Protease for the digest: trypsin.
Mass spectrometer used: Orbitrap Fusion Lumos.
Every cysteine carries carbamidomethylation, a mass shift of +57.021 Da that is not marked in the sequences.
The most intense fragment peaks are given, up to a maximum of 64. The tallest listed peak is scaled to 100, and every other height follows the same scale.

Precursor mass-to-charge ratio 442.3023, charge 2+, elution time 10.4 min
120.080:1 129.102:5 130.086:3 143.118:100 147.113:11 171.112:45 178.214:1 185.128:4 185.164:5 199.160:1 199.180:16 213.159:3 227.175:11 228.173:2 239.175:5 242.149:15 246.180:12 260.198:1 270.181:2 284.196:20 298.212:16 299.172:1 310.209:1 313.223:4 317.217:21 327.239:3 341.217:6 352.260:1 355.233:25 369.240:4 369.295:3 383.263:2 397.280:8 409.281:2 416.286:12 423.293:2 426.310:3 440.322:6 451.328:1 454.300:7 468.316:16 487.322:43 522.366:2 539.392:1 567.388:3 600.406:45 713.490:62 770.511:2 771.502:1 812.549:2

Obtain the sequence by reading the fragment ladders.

Precursor m/z = 442.3023, charge = 2+, neutral mass = 882.590 Da.

The y-ion series, read from the C-terminus, with a start of 19.018 (water plus a proton):
y1 147.113: +128.095 = K
y2 246.180: +99.067 = V
y3 317.217: +71.037 = A
y4 416.286: +99.069 = V
y5 487.322: +71.036 = A
y6 600.406: +113.084 = L/I
y7 713.490: +113.084 = L/I
Final y -> MH+: 170.11 = tentatively A + V, or G + L/I, order unknown

The b series goes from the N-terminus, and its starting value is a proton (1.007):
b2 171.112: +170.105 = tentatively A + V, or G + L/I, order unknown
b3 284.196: +113.084 = L/I
b4 397.280: +113.084 = L/I
b5 468.316: +71.036 = A
b6 567.388: +99.072 = V
From the end of the b ladder to the whole peptide (MH+, less water): 298.20 = a gap that this step does not resolve

Together the steps give [170.105 Da]LLAVAVK, with each open stretch written as its mass. Any L could be I.

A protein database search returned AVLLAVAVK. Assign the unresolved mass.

- AV: calculated 170.106, observed 170.105
Total: 882.590 Da calculated, 882.590 Da from the precursor.

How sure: 99%
Annotation: y1 (147.113); y2 (246.180); y3 (317.217); y4 (416.286); y5 (487.322); y6 (600.406); y7 (713.490); b2 (171.112); b3 (284.196); b4 (397.280); b5 (468.316); b6 (567.388); y1-H2O (129.102); y1-NH3 (130.086); a2 (143.118); a5 (440.322); a6 (539.392); int(LA) (185.128); int(VL-CO) (185.164); int(LL-CO) (199.180); int(VL) (213.159); int(LL) (227.175); int(AVA) (242.149); int(VAV) (270.181); int(LLA) (298.212); int(AVAV) (341.217); int(LAVA) (355.233)